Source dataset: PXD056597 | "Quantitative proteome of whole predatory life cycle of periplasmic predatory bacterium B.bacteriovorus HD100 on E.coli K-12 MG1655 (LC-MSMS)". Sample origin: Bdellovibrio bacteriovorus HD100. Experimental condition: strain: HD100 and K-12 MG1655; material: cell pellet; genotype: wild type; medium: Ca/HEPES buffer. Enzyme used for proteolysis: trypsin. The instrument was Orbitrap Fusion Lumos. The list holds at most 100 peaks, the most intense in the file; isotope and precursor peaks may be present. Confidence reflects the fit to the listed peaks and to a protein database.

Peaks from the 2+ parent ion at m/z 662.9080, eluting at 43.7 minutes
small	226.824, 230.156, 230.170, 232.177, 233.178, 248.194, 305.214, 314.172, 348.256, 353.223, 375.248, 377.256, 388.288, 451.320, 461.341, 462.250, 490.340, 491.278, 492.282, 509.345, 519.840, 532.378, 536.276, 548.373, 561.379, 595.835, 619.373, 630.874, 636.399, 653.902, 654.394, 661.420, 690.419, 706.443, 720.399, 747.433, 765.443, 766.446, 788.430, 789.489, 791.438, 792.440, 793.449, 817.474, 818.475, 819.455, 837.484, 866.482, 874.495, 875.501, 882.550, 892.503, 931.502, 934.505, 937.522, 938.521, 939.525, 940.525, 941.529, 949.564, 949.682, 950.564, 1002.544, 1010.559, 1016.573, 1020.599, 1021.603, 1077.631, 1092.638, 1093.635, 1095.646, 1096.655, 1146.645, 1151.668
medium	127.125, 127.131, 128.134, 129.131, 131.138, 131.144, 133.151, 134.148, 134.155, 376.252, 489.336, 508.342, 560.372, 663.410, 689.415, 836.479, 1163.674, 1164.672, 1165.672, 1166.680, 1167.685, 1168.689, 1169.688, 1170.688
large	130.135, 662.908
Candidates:
1. [+304.2071]-ALAEQGK[+304.2071]	almost certain, 99%
Mods: a TMTpro tag on the N-terminus and a TMTpro tag on K7 | Chemical formula: C46[13C]14H103N11[15N]4O17 | Error: +0.5 ppm | Matched intensity: 71% | Backbone bonds with an ion: 6 of 6 | From protein: Probable signale peptide (Bd2606, Q6MK10) | Organism: Bdellovibrio bacteriovorus | Precursor neutral mass: 1323.801 Da | Order taken from the database: none
Peak labels: 127.125 = reporter, 127.131 = reporter, 128.134 = reporter, 129.131 = reporter, 130.135 = reporter, 131.138 = reporter, 131.144 = reporter, 133.151 = reporter, 134.148 = reporter, 134.155 = reporter, 305.214 = intact tag, 314.172 = LAE internal, 348.256 = a1, 376.252 = b1, 377.256 = b1 M+1, 451.320 = y1, 461.341 = a2, 489.336 = b2, 490.340 = b2 M+1, 508.342 = y2, 509.345 = y2 M+1, 532.378 = a3, 560.372 = b3, 561.379 = b3 M+1, 619.373 = y3-NH3, 636.399 = y3, 653.902 = prec-H2O 2+, 654.394 = prec-NH3 2+, 661.420 = a4, 662.908 = prec 2+, 663.410 = prec 2+ M+1, 689.415 = b4, 690.419 = b4 M+1, 747.433 = y4-H2O, 765.443 = y4, 766.446 = y4 M+1, 817.474 = b5, 818.475 = b5 M+1, 819.455 = y5-NH3, 836.479 = y5, 837.484 = y5 M+1, 874.495 = b6, 875.501 = b6 M+1, 949.564 = y6, 950.564 = y6 M+1